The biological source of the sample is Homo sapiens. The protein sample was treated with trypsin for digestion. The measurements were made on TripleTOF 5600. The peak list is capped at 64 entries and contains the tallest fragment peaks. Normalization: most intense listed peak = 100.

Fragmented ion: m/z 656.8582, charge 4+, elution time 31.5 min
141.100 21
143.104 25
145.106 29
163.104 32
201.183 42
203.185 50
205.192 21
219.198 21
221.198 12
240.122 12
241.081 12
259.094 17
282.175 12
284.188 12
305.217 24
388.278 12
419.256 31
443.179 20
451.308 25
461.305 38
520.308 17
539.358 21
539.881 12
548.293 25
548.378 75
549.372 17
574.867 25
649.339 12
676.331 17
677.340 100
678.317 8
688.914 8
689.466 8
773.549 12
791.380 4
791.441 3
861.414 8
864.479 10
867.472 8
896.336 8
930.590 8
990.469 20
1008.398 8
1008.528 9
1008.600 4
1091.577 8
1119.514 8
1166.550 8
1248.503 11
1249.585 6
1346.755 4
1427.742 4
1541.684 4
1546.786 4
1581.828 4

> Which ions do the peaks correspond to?
y2 +PK[+304.2054] at 548.378; y4 2+ +PK[+304.2054] at 539.358; b1 +[+304.2054]-N at 419.256; b2 +E at 548.293; b3 +E at 677.340; b5 +PS at 861.414; b6 +E at 990.469; b7 +E at 1119.514; a2 at 520.308; a3 at 649.339; internal EEPS at 443.179

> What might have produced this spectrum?
[+304.2054]-NEEPSEEEIDAPK[+304.2054]PK[+304.2054] (99%)

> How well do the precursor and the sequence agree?
The error is -2.7 ppm, given a calculated m/z of 656.8600.

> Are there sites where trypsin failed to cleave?
No.